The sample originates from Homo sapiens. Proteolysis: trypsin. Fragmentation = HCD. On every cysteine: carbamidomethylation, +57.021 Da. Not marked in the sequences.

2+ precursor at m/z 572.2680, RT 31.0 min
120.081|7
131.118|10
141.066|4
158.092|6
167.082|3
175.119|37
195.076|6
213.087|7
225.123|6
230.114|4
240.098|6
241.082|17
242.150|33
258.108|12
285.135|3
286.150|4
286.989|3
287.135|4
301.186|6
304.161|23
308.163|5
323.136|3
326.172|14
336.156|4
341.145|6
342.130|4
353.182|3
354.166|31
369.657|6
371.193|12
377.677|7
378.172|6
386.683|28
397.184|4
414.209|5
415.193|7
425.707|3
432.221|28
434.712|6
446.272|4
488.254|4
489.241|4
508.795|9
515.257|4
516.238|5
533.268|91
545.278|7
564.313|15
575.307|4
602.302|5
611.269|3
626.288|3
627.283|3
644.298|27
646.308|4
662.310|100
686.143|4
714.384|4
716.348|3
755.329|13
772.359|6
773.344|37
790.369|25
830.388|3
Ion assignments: 158.092 y(1)-NH3 | 175.119 y(1) | 213.087 a(2) | 230.114 int. TQ | 240.098 int. QE-H2O | 241.082 b(2) | 242.150 int. LQ | 258.108 int. QE | 286.150 y(2)-H2O | 287.135 y(2)-NH3 | 304.161 y(2) | 326.172 a(3) | 336.156 b(3)-H2O | 353.182 int. ELQ-H2O | 354.166 b(3) | 371.193 int. ELQ | 386.683 y(6)-H2O 2+ | 414.209 y(3)-H2O | 415.193 y(3)-NH3 | 432.221 y(3) | 515.257 y(4)-H2O | 516.238 y(4)-NH3 | 533.268 y(4) | 611.269 b(5) | 644.298 y(5)-H2O | 662.310 y(5) | 772.359 y(6)-H2O | 773.344 y(6)-NH3 | 790.369 y(6)
Rank 1: [Gln->pyro-Glu]-QELQETQER
Chance of being right: 0.99
Alternative assignments: n/a
Elemental formula: C46H74N14O20 | Error: +0.9 ppm | Intensity explained: 75% | Cleavages seen: 7 of 8 | Protein's organism: Homo sapiens | Observed mass: 1142.521 Da | Order taken from the database: Q1-E2